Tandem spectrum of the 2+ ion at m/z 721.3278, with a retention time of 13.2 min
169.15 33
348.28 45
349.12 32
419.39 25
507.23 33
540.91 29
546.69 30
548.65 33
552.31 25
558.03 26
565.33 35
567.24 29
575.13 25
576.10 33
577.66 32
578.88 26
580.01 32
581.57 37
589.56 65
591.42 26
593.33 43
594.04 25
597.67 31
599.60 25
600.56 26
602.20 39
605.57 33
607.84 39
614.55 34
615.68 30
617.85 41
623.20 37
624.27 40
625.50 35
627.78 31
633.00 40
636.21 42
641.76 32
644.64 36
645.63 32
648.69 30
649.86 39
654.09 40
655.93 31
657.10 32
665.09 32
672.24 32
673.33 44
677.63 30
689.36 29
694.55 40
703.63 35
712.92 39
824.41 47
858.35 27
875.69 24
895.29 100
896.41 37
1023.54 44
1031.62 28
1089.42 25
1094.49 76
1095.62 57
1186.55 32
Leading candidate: LSM[Oxidation]AQASTEASSDK (confidence 99%)
PTMs: oxidation on M3
Formula: C56H96N16O26S
Calculated mass: 1440.6402 Da
Mass error: +0.6 ppm
Bond coverage: 7 of 13
Neutral mass: 1440.641 Da
Ion assignments: 348.28 [b3], 419.39 [b4], 507.23 [y5], 636.21 [y6], 665.09 [y13++], 824.41 [y8], 895.29 [y9], 896.41 [y9 isotope], 1023.54 [y10], 1094.49 [y11], 1095.62 [y11 isotope]

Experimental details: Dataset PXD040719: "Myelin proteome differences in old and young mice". Sample organism: Mus musculus. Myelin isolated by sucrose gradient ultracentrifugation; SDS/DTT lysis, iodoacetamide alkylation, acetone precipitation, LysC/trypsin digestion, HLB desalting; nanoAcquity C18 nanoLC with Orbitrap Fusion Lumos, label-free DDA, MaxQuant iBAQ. Recorded for this sample: strain: C57BL/6J; material: sciatic nerve myelin fraction (pooled nerves); extract: myelin isolated by sucrose gradient ultracentrifugation. Digest: trypsin. Acquisition details: instrument Orbitrap Fusion Lumos, fragmentation HCD. Fragments were measured at unit resolution, so match them within 0.5 m/z.